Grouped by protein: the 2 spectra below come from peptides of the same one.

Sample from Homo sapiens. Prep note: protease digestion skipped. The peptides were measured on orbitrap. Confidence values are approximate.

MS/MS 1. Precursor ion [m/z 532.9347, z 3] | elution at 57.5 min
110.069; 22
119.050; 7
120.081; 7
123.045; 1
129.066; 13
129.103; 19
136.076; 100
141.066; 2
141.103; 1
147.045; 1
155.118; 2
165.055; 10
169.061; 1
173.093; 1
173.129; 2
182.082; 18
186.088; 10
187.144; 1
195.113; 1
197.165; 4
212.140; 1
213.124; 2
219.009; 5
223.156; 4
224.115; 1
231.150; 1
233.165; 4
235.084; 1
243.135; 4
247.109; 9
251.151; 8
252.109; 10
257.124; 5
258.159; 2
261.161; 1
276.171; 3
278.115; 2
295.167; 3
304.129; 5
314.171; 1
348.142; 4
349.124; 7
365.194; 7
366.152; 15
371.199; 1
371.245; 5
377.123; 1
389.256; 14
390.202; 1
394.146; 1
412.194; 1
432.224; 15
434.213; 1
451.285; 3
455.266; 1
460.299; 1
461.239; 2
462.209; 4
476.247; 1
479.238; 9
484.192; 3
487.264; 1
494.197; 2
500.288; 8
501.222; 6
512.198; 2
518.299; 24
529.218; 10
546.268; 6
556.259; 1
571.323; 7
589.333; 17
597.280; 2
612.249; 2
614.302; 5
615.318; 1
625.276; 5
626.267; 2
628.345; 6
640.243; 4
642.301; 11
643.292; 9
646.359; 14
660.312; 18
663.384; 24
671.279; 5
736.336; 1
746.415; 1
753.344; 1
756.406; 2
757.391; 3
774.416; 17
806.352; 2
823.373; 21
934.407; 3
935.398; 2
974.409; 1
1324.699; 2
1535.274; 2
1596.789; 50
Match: KFIEAGQYNNHLY
How sure: secure
Interpreted peaks:
136.076 immonium Y
1596.789 parent
518.299 b_4
110.069 immonium H
823.373 y_6
182.082 y_1
660.312 y_5
774.416 b_7
589.333 b_5
432.224 y_3
366.152 int(NNH)
646.359 b_6
389.256 b_3
129.066 int(AG)
186.088 int(GQ)
252.109 int(NH)
529.218 int(YNNH)
479.238 int(NNHL)
643.292 y_5-NH3
251.151 int(HL)
500.288 b_4-H2O
120.081 immonium F
365.194 int(NHL)
571.323 b_5-H2O
628.345 b_6-H2O
546.268 y_4
371.245 b_3-H2O
257.124 int(AGQ)
233.165 int(FI-CO)
223.156 int(HL-CO)
243.135 int(IE)
295.167 y_2
276.171 b_2
934.407 y_7-NH3
757.391 b_7-NH3
806.352 y_6-NH3
756.406 b_7-H2O
278.115 int(YN)
258.159 b_2-H2O
461.239 int(FIEA)
390.202 int(FIE)
314.171 int(IEA)
261.161 int(FI)
224.115 int(NH-CO)
412.194 y_6^2

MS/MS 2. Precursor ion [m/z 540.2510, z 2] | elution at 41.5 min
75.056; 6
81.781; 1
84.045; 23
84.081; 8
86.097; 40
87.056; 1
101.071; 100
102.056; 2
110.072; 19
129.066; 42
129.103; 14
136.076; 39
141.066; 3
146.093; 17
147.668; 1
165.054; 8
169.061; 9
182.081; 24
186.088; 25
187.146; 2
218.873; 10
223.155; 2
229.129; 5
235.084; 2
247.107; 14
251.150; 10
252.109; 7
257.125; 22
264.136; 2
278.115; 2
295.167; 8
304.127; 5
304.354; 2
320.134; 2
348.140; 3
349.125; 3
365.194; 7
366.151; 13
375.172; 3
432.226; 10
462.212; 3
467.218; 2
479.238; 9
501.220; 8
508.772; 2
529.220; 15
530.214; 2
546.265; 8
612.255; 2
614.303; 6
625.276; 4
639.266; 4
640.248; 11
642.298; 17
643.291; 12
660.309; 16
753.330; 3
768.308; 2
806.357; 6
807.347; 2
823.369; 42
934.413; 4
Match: AGQYNNHLY
How sure: secure
Interpreted peaks:
101.071 a_2
129.066 b_2
823.369 y_6
86.097 immonium L/I
136.076 immonium Y
186.088 int(GQ)
182.081 y_1
84.045 immonium Q-NH3
257.125 b_3
110.072 immonium H
660.309 y_5
366.151 int(NNH)
643.291 y_5-NH3
251.150 int(HL)
432.226 y_3
479.238 int(NNHL)
295.167 y_2
546.265 y_4
252.109 int(NH)
365.194 int(NHL)
806.357 y_6-NH3
229.129 a_3
934.413 y_7-NH3
223.155 int(HL-CO)
768.308 b_7-NH3
278.115 int(YN)
87.056 immonium N

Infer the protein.
Disks large homolog 1 (DLG1, Q12959).

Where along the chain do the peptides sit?
KFIEAGQYNNHLY (777-789), AGQYNNHLY (781-789).

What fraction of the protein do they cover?
The covered part amounts to 13 of 904 residues (1%).